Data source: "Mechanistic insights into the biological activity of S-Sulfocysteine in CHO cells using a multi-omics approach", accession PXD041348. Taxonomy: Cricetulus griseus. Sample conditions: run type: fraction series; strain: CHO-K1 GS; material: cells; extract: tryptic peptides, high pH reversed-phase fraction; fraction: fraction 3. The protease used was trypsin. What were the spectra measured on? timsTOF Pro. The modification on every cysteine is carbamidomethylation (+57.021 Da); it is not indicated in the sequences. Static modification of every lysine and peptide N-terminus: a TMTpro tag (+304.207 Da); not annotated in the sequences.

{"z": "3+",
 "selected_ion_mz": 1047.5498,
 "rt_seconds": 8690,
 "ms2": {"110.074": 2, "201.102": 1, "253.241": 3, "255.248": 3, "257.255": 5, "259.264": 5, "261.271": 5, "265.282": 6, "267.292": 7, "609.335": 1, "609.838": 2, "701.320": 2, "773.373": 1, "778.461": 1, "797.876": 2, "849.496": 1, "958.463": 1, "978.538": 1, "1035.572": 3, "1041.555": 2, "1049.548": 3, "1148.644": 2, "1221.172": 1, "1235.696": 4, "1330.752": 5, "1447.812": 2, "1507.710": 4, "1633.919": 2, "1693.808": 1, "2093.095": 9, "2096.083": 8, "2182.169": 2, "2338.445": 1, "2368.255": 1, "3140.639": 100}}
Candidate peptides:
1. TATSLAEGLSLVVSPDSIHSVAPENEGR [90%]
Molecular formula: C128[13C]7H223N35[15N]2O48
Mass error: -1.5 ppm
Intensity explained: 65%
Bond coverage: 10 of 27
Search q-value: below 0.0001
Species: Cricetulus griseus
Observed mass: 3139.628 Da
Fragment matches: 701.32 -> y6, 778.46 -> b5, 797.88 -> y15^2, 849.50 -> b6, 958.46 -> y9, 978.54 -> b7, 1035.57 -> b8, 1041.56 -> p-H2O^3, 1148.64 -> b9, 1330.75 -> b11-H2O, 1447.81 -> b12, 1507.71 -> y14, 1633.92 -> b14, 1693.81 -> y16, 3140.64 -> p